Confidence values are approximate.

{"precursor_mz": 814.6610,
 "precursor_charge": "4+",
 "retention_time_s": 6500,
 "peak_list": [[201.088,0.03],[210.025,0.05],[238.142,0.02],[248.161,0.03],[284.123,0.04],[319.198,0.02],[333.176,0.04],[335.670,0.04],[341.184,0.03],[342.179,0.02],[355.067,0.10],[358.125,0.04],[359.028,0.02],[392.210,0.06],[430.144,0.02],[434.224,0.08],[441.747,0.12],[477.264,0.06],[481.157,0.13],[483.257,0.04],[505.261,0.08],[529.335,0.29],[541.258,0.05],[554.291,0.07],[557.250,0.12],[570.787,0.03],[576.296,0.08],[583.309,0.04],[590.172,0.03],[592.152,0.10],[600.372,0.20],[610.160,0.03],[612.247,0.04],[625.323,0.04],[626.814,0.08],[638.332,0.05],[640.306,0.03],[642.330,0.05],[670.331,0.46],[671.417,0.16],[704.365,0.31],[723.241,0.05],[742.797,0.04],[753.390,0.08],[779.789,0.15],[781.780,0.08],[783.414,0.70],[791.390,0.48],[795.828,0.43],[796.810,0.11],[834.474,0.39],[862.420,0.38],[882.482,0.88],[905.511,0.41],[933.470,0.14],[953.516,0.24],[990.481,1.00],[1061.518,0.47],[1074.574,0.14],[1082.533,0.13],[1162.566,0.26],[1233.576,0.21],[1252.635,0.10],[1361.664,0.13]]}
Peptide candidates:
  HYQQLLVAETSPTAAAAAAGAATAGAASGAAATGEK, probability 0.90
Modifications: none
Molecular formula: C138H223N41O50
Monoisotopic mass: 3254.6167 Da
Bonds covered: 17 of 35
Protein match: DUF1365-domain-containing protein (CHLRE_06g269300v5, A0A2K3DN87)
Position in protein: 240-275
Organism: Chlamydomonas reinhardtii
Precursor neutral mass: 3254.615 Da
Stretches of unproven order: H1-Q4, E9-A19, G20-A22, G29-A30, G34-K36
Labelled peaks: 990.481 [y12], 882.482 [b7], 783.414 [b6], 791.390 [y9], 1061.518 [y13], 670.331 [b5], 862.420 [y10], 704.365 [y8], 1162.566 [y14], 953.516 [b8], 933.470 [y11], 1361.664 [y17], 441.747 [b7++], 557.250 [b4], 1252.635 [b11-H2O], 434.224 [y4], 505.261 [y5], 626.814 [b11-H2O++], 576.296 [y6], 477.264 [b8++], 392.210 [b6++], 335.670 [b5++], 483.257 [internal PTAAAA], 583.309 [b10-H2O++], 333.176 [y3], 201.088 [internal AE], 341.184 [internal PTAA]

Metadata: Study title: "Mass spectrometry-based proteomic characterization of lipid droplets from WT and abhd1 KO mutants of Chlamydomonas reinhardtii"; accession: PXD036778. This one is from Chlamydomonas reinhardtii. The sample: material: isolated lipid droplets; treatment: nitrogen starvation; genotype: abhd1-2 knockout. Digestion was done with trypsin. The data come from Q Exactive HF.